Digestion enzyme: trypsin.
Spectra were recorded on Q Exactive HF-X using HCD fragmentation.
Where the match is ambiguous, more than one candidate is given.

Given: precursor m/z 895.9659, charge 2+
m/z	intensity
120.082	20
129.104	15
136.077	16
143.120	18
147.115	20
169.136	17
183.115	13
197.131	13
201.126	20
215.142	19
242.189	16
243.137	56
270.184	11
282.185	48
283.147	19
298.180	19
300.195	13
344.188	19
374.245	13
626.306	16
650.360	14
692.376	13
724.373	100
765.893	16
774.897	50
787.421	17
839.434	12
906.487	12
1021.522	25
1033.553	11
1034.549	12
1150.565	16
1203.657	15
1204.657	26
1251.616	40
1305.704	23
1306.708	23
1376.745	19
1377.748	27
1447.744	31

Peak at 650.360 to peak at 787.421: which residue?
The residue matching the gap of 137.061 is histidine (H), residue mass 137.059.

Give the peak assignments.
147.115 (y1) | 374.245 (y4) | 650.360 (y6) | 787.421 (y7) | 1021.522 (y9) | 1150.565 (y10) | 1251.616 (y11) | 626.306 (y11 2+) | 1447.744 (y13) | 724.373 (y13 2+) | 774.897 (y14 2+) | 243.137 (b2) | 344.188 (b3) | 129.104 (y1-H2O) | 242.189 (y2-H2O) | 300.195 (y3-NH3) | 765.893 (y14-H2O 2+) | 215.142 (a2) | 169.136 (int PV-CO) | 183.115 (int VT-H2O) | 197.131 (int PV) | 201.126 (int VT) | 298.180 (int TPV) | 120.082 (Imm-F)

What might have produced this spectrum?
#1 LETPVTESFHFEGGIK, 99%

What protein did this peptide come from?
DNA gyrase subunit B (gyrB, A0AB35FYF1, Leuconostoc gelidum), residues 241 to 256.

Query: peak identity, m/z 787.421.
What appears at m/z 787.421 is y7, namely the last 7 residues (HFEGGIK), charge 1+.